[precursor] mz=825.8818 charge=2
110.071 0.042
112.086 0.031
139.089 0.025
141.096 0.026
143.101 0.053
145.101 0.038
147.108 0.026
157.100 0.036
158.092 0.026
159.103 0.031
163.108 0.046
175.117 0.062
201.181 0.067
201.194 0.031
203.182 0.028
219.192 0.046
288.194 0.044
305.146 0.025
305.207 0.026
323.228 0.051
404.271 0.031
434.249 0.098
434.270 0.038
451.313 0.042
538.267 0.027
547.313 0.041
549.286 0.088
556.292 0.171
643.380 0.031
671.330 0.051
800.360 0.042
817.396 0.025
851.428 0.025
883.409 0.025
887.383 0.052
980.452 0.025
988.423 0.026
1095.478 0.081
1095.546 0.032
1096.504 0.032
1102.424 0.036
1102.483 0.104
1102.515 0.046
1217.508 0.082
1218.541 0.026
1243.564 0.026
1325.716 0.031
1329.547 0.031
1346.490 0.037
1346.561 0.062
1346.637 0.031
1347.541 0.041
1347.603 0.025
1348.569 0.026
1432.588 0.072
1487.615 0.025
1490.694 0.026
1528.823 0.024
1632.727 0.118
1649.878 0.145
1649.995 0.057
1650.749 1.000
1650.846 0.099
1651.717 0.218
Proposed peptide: (+304.21)-EDNTSEDFSFR
Reliability: 0.99
Error: +0.9 ppm | Intensity explained: 46% | Backbone bonds with an ion: 8 of 10 | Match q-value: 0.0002 | Precursor neutral mass: 1649.749 Da | Residues whose order the peaks leave open: F8-F10
Fragment matches:
110.071 0.042 n/a
112.086 0.031 imm. R-NH3
139.089 0.025 n/a
141.096 0.026 n/a
143.101 0.053 n/a
145.101 0.038 n/a
147.108 0.026 n/a
157.100 0.036 n/a
158.092 0.026 y1-NH3
159.103 0.031 n/a
163.108 0.046 n/a
175.117 0.062 y1
201.181 0.067 n/a
201.194 0.031 n/a
203.182 0.028 n/a
219.192 0.046 n/a
288.194 0.044 n/a
305.146 0.025 n/a
305.207 0.026 n/a
323.228 0.051 n/a
404.271 0.031 n/a
434.249 0.098 b1
434.270 0.038 n/a
451.313 0.042 n/a
538.267 0.027 y4-H2O
547.313 0.041 n/a
549.286 0.088 b2
556.292 0.171 y4
643.380 0.031 n/a
671.330 0.051 n/a
800.360 0.042 y6
817.396 0.025 n/a
851.428 0.025 n/a
883.409 0.025 n/a
887.383 0.052 y7
980.452 0.025 b6
988.423 0.026 y8
1095.478 0.081 b7
1095.546 0.032 n/a
1096.504 0.032 n/a
1102.424 0.036 n/a
1102.483 0.104 y9
1102.515 0.046 n/a
1217.508 0.082 y10
1218.541 0.026 n/a
1243.564 0.026 n/a
1325.716 0.031 n/a
1329.547 0.031 n/a
1346.490 0.037 n/a
1346.561 0.062 n/a
1346.637 0.031 n/a
1347.541 0.041 n/a
1347.603 0.025 n/a
1348.569 0.026 n/a
1432.588 0.072 n/a
1487.615 0.025 n/a
1490.694 0.026 n/a
1528.823 0.024 n/a
1632.727 0.118 n/a
1649.878 0.145 n/a
1649.995 0.057 n/a
1650.749 1.000 precursor
1650.846 0.099 n/a
1651.717 0.218 n/a

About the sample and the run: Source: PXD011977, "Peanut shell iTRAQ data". The biological source of the sample is Arachis hypogaea. Conditions of this sample: run type: fraction series; material: shell; extract: high-pH reversed-phase peptide fraction; itraq channels: mixed treatment conditions. Proteins were cut into peptides with trypsin. Instrument | TripleTOF 5600.